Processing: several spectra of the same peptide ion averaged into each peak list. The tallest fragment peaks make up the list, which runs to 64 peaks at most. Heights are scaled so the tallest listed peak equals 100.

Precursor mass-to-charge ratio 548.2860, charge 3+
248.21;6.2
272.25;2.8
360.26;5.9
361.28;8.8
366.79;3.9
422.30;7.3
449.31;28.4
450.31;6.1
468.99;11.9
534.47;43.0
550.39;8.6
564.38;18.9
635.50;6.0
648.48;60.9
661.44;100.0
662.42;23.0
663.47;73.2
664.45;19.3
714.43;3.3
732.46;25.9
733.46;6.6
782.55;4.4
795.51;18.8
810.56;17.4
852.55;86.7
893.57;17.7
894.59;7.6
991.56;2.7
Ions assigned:
| m/z | ion |
|---|---|
| 248.21 | y2 +TK |
| 449.31 | y4 +SN |
| 564.38 | y5 +D |
| 661.44 | y6 +P |
| 732.46 | y7 +A |
| 366.79 | y7^2+ |
| 534.47 | b5 |
| 663.47 | b6 +E |
| 810.56 | b7 +F |
| 714.43 | y7-H2O |
| 893.57 | b8-H2O |
| 635.50 | a6 |
| 450.31 | y4 iso1 |
| 662.42 | y6 iso1 |
| 664.45 | b6 iso1 |
| 733.46 | y7 iso1 |
| 894.59 | b8-H2O iso1 |
Sequence: HGLIIEFTAPDSNTK
Probability correct: 99%
Other candidates: nothing close
Modified residues: none | Calculated monoisotopic mass: 1641.8362 Da | Matched intensity: 65%

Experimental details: This one is from Zea mays. Spectra were acquired by HCD fragmentation. MS2 resolution: low (0.5 m/z tolerance).